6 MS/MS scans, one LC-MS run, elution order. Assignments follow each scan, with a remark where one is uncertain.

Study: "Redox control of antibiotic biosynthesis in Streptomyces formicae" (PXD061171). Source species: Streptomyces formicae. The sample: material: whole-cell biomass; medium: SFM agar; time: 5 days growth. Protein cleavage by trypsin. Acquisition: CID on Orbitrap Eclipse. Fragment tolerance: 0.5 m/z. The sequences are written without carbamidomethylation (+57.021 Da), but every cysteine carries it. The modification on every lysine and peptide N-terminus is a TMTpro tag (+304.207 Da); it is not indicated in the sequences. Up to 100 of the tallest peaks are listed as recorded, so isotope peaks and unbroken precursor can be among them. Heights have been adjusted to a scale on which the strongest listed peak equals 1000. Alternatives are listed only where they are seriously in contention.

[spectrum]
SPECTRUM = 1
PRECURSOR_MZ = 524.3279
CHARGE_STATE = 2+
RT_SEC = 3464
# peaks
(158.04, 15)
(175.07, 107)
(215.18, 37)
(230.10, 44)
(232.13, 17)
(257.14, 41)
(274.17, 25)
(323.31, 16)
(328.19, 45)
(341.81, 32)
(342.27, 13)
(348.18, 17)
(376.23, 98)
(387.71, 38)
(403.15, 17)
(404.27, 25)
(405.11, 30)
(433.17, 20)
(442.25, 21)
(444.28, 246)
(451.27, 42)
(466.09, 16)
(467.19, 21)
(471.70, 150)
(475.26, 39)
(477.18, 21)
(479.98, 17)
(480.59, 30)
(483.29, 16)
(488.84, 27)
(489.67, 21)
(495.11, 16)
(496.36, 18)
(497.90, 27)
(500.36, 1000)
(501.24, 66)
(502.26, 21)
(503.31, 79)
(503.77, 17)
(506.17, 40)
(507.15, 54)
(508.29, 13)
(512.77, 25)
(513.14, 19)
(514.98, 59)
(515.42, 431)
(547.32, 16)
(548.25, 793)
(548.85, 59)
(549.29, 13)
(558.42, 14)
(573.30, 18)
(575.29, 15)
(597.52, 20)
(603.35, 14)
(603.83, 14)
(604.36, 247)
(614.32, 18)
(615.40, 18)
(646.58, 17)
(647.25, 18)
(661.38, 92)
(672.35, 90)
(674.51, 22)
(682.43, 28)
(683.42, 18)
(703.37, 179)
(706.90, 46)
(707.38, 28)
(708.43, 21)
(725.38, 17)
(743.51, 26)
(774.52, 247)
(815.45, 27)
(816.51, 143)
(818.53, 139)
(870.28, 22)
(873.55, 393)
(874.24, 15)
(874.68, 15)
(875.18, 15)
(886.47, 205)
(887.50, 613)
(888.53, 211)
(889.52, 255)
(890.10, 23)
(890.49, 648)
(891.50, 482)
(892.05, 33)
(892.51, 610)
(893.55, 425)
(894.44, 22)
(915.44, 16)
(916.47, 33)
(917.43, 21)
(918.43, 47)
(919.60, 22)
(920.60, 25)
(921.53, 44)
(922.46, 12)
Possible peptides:
#1 AVEVLGR (confidence 75%)
What each peak is:
| m/z | ion |
|---|---|
| 175.07 | y1 |
| 444.28 | y4 |
| 672.35 | y6 |
| 376.23 | b1 |
| 475.26 | b2 |
| 604.36 | b3 |
| 703.37 | b4 |
| 816.51 | b5 |
| 873.55 | b6 |
| 215.18 | y2-NH3 |
| 515.42 | precursor-H2O^2 |

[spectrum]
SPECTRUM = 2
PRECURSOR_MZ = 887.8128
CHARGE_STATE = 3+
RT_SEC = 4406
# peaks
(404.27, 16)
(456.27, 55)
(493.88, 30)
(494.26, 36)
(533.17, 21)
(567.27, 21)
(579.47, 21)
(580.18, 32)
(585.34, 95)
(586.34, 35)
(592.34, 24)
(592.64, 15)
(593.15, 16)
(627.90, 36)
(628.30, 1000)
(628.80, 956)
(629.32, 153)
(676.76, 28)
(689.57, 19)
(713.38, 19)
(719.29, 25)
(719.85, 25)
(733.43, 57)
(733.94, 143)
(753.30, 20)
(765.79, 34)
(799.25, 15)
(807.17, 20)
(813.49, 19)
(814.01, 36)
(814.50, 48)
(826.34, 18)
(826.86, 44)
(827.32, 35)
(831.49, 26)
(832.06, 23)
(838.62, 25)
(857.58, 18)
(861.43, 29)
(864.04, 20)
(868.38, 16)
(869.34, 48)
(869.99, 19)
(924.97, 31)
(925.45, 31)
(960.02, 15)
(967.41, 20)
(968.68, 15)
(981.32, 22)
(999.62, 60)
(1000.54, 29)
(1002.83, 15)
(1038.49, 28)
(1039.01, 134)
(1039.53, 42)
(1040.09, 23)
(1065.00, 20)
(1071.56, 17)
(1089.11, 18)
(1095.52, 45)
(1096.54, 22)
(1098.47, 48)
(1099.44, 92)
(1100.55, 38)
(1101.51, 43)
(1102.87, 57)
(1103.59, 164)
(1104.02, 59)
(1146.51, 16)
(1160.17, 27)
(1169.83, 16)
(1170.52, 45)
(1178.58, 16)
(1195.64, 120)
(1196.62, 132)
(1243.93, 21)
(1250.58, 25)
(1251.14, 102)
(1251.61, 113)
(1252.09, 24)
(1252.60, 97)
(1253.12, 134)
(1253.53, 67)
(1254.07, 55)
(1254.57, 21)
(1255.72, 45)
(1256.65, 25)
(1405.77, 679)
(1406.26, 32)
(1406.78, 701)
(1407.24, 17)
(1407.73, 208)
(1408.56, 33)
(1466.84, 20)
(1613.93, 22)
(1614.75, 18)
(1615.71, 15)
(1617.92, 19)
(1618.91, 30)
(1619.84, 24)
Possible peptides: unidentified

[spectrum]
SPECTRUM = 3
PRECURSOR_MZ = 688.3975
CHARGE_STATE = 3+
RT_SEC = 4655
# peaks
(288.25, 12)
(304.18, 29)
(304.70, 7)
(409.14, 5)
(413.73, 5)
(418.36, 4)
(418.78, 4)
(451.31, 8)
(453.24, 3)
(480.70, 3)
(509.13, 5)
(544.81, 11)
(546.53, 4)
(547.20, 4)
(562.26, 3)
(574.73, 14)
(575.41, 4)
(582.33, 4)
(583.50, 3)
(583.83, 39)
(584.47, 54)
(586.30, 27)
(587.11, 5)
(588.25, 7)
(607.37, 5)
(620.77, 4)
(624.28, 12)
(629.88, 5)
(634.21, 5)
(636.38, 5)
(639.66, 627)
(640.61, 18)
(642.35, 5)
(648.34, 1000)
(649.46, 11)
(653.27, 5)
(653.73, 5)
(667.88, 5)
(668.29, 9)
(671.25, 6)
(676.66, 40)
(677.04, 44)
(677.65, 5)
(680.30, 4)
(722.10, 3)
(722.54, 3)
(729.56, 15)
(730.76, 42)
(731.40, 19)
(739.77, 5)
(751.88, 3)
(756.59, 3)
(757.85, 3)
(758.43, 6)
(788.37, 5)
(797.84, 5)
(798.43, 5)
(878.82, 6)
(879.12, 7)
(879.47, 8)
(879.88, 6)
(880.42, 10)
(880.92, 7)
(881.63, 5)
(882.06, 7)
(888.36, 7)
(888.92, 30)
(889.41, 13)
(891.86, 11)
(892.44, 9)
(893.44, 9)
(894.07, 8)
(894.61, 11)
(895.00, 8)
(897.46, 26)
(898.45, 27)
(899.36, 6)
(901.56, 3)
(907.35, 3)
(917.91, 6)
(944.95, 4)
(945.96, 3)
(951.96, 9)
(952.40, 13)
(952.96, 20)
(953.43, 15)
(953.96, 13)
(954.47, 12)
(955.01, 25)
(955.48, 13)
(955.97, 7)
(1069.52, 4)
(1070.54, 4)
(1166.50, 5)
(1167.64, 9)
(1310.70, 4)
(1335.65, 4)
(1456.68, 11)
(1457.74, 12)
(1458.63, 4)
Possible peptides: no peptide assigned

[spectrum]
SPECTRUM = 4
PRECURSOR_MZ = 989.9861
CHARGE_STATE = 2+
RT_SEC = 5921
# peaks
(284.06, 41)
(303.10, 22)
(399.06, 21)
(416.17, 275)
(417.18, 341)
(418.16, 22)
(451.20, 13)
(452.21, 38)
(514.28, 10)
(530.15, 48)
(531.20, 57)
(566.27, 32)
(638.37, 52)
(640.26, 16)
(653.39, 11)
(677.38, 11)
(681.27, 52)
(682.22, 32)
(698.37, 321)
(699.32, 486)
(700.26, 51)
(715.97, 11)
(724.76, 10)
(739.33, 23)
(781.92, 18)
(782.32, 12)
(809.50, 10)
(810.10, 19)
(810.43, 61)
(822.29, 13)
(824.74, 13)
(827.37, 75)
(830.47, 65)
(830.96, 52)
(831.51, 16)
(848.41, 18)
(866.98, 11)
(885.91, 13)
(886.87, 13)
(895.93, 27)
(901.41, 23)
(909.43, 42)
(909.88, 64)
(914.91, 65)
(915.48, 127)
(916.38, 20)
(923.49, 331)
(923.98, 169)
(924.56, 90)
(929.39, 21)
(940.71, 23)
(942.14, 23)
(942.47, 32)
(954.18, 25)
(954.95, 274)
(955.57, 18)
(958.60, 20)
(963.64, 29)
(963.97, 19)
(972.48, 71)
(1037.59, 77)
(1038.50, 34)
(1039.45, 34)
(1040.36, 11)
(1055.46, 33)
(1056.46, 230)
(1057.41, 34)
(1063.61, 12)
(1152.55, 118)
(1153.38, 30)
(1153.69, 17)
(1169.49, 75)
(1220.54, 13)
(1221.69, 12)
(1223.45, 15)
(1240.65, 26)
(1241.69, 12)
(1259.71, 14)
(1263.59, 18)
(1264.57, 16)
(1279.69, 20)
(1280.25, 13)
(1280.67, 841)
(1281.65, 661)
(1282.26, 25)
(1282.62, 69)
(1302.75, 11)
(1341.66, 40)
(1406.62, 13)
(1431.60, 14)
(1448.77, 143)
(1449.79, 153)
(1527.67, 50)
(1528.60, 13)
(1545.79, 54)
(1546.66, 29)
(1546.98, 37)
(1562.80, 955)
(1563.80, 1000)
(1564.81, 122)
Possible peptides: no confident match

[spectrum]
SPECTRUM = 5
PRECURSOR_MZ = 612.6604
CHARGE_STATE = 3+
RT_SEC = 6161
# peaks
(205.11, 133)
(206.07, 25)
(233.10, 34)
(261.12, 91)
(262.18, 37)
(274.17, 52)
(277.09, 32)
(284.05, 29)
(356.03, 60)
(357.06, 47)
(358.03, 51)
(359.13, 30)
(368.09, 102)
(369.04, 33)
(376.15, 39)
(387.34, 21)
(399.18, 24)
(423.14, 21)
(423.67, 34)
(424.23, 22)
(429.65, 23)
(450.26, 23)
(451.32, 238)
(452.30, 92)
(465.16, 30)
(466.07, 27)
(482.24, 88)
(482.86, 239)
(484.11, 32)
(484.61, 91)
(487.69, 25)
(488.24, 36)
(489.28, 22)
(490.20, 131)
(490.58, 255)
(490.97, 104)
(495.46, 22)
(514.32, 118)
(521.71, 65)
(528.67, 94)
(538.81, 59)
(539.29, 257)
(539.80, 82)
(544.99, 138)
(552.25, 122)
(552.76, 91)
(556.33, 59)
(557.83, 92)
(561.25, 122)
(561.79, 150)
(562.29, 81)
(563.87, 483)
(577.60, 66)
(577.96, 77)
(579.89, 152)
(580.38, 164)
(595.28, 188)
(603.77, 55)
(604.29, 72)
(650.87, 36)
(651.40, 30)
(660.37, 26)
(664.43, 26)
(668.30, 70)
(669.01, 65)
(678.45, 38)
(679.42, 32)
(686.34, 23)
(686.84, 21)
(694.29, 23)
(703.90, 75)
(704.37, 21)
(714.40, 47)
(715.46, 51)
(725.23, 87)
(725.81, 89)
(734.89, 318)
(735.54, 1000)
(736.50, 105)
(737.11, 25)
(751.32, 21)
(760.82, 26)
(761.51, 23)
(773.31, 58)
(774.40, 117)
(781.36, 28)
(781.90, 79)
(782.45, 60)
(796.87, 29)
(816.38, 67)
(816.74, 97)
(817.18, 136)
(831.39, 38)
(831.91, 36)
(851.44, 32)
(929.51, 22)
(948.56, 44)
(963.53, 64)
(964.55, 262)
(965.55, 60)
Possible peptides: no confident match

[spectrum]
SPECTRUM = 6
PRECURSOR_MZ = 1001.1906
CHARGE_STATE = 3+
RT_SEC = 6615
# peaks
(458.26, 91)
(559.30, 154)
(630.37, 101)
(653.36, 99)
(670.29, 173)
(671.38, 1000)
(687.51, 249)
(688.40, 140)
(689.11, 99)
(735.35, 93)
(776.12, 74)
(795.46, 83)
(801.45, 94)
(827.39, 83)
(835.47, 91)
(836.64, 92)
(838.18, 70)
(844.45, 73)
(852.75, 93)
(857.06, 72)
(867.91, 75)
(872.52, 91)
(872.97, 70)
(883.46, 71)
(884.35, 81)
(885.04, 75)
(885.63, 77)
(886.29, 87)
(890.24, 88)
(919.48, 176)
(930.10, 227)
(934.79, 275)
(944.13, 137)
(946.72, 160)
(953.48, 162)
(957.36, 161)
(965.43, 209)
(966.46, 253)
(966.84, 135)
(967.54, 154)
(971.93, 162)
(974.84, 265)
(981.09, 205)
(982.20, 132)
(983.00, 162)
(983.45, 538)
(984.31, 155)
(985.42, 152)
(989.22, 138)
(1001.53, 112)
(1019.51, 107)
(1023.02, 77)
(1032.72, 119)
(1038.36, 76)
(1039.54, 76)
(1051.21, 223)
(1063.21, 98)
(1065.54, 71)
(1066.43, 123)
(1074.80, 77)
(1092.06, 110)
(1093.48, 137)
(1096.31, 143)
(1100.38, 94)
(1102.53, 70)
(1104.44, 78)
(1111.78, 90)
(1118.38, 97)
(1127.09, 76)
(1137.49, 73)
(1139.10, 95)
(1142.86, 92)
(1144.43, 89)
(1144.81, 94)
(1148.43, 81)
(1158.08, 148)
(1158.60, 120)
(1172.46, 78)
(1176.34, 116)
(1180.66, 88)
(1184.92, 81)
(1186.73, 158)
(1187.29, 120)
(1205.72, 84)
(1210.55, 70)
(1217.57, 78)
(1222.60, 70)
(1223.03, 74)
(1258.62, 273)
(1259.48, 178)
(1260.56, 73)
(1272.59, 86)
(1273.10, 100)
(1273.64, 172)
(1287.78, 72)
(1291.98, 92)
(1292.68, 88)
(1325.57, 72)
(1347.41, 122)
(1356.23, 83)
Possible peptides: no peptide assigned